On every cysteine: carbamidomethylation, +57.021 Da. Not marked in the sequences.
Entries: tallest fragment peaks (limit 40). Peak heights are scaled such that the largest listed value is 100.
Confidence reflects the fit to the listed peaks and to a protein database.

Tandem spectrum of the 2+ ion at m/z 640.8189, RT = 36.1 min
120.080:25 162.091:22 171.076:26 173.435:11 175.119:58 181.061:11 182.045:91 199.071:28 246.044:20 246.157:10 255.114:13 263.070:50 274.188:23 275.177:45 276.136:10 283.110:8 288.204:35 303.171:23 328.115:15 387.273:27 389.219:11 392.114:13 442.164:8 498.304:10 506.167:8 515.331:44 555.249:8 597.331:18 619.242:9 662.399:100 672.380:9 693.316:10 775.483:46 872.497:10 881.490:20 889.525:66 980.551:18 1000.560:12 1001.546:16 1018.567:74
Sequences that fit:
1. DM[+15.9949]ENLFQLVR - 0.99
Mods: oxidation on M2
Elemental formula: C55H89N15O18S
From protein: ATP-dependent (S)-NAD(P)H-hydrate dehydratase (Naxd, Q9CZ42)
Protein positions: 45-54
Organism: Mus musculus
Precursor neutral mass: 1279.623 Da
Fragment annotation: 662.399 y5, 1018.567 y8, 889.525 y7, 175.119 y1, 263.070 b2, 775.483 y6, 515.331 y4, 199.071 b2-CH4SO, 387.273 y3, 120.080 imm F, 274.188 y2, 1001.546 y8-NH3, 328.115 b3-CH4SO, 392.114 b3, 1000.560 y8-H2O, 389.219 internal-LFQ, 276.136 internal-FQ, 498.304 y4-NH3, 872.497 y7-NH3, 619.242 b5

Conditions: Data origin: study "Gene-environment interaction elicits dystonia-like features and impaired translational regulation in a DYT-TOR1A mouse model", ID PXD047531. Sample from Mus musculus. The sample: material: cerebral cortex; treatment: naive (no nerve injury); fraction: 5. Proteins were digested with trypsin. These are HCD spectra acquired on Orbitrap Fusion.